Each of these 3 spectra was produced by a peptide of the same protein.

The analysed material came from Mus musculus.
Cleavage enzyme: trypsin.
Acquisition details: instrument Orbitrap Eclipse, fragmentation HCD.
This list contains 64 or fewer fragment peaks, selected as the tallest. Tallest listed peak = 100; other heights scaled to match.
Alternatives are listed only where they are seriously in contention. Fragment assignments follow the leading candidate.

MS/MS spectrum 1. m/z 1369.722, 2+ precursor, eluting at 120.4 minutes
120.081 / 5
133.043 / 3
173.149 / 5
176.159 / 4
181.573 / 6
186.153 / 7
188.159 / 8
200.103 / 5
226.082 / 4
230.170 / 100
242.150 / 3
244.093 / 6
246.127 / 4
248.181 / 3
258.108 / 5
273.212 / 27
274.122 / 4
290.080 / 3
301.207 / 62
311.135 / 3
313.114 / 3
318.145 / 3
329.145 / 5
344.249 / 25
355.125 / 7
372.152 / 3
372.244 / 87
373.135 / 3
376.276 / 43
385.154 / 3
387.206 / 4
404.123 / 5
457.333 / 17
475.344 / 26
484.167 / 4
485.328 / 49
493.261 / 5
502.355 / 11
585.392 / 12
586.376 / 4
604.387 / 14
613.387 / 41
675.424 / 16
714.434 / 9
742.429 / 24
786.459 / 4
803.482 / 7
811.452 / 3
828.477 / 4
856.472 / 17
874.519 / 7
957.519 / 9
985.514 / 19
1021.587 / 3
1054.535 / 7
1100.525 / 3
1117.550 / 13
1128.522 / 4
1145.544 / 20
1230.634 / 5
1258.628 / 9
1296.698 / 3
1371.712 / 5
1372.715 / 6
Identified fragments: 376.276 y1, 475.344 y2, 604.387 y3, 675.424 y4, 803.482 y5, 874.519 y6, 1021.587 y7, 1296.698 y10, 301.207 b1, 372.244 b2, 485.328 b3, 613.387 b4, 742.429 b5, 856.472 b6, 985.514 b7, 1145.544 b8, 1258.628 b9, 1371.712 b10, 586.376 y3-H2O, 786.459 y5-NH3, 1054.535 y17-H2O^2, 1128.522 b8-NH3, 273.212 a1, 344.249 a2, 457.333 a3, 585.392 a4, 714.434 a5, 828.477 a6, 957.519 a7, 1117.550 a8, 1230.634 a9, 200.103 int(AQ), 226.082 int(EN-H2O), 242.150 int(LQ), 244.093 int(EN), 246.127 int(C[Carbamidomethyl]L-CO), 258.108 int(QE), 274.122 int(C[Carbamidomethyl]L), 290.080 int(EC[Carbamidomethyl]), 311.135 int(QAE-H2O), 329.145 int(QAE), 355.125 int(ENE-H2O), 372.152 int(QEN), 373.135 int(ENE), 387.206 int(C[Carbamidomethyl]LL), 404.123 int(NEC[Carbamidomethyl]), 120.081 imm. F, 133.043 imm. C(cam), 230.170 whole tag, 1372.715 b10 M+1
Sequence: [TMT6plex]-AALQENEC[Carbamidomethyl]LLASSTFAQAEVK[TMT6plex] 0.99

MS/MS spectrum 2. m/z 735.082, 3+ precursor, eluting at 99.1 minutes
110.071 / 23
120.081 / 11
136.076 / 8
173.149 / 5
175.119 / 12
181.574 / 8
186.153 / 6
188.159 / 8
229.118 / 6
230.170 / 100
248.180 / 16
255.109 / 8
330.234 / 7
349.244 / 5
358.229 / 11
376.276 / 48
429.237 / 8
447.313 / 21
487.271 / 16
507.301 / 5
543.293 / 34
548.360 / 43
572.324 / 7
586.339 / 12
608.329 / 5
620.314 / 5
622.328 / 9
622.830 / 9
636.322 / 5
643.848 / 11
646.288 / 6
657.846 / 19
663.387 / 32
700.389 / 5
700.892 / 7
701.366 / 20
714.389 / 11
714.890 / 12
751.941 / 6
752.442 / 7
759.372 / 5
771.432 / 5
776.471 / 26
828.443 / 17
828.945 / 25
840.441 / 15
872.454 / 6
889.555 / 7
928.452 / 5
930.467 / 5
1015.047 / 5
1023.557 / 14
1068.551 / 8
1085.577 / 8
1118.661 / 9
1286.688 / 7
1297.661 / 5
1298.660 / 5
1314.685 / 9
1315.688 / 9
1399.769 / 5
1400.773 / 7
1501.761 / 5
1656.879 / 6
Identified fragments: 376.276 y1, 447.313 y2, 548.360 y3, 663.387 y4, 776.471 y5, 889.555 y6, 1118.661 y9, 751.941 y12^2, 358.229 b1, 487.271 b2, 586.339 b3, 701.366 b4, 429.237 b5^2, 1085.577 b7, 543.293 b7^2, 622.328 b9^2, 1314.685 b10, 657.846 b10^2, 714.389 b11^2, 828.443 b13^2, 840.441 b5-NH3, 1068.551 b7-NH3, 1297.661 b10-NH3, 330.234 a1, 1286.688 a10, 229.118 int(EV), 230.170 whole tag, 622.830 b9^2 M+1, 714.890 b11^2 M+1, 752.442 y12^2 M+1, 828.945 b13^2 M+1, 1298.660 b10-NH3 M+1, 1315.688 b10 M+1
Sequence: [TMT6plex]-QEVDRLDASAILDTAK[TMT6plex] 0.99

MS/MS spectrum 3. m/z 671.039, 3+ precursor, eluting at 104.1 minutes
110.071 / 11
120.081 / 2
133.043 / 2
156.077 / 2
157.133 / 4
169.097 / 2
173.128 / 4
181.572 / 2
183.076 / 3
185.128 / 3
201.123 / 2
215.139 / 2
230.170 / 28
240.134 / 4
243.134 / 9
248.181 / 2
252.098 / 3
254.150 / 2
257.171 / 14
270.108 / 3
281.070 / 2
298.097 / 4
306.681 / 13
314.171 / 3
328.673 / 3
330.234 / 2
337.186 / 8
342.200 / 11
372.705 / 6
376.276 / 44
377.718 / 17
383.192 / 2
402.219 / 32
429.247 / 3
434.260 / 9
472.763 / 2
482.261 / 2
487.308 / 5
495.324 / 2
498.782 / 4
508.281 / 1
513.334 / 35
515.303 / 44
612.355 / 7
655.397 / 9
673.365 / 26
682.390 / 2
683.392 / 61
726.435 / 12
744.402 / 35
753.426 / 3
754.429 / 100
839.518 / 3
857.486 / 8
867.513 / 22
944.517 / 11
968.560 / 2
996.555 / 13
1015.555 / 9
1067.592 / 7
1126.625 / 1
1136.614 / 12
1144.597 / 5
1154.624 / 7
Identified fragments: 376.276 y1, 513.334 y2, 257.171 y2^2, 673.365 y3, 337.186 y3^2, 744.402 y4, 372.705 y4^2, 857.486 y5, 429.247 y5^2, 944.517 y6, 472.763 y6^2, 1015.555 y7, 508.281 y7^2, 1144.597 y8, 402.219 b2, 515.303 b3, 612.355 b4, 683.392 b5, 754.429 b6, 867.513 b7, 996.555 b8, 1067.592 b9, 1154.624 b10, 495.324 y2-H2O, 328.673 y3-NH3^2, 1136.614 b10-H2O, 487.308 a3, 655.397 a5, 726.435 a6, 839.518 a7, 968.560 a8, 1126.625 a10, 157.133 int(AL-CO), 169.097 int(PA), 173.128 int(SI-CO), 185.128 int(AL), 201.123 int(SI), 215.139 int(LE-CO), 240.134 int(PAA), 243.134 int(LE), 298.097 int(C[Carbamidomethyl]H), 314.171 int(ALE), 482.261 int(PAALE), 110.071 imm. H, 133.043 imm. C(cam), 230.170 whole tag
Sequence: [TMT6plex]-GDLPAALEASIAC[Carbamidomethyl]HK[TMT6plex] 0.99

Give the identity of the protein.
Leucine-rich PPR motif-containing protein, mitochondrial (Lrpprc, Q6PB66).

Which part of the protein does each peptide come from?
AALQENECLLASSTFAQAEVK (492-512), QEVDRLDASAILDTAK (734-749), GDLPAALEASIACHK (835-849).

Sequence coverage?
The peptides include 52 of the 1392 residues of the protein (4%).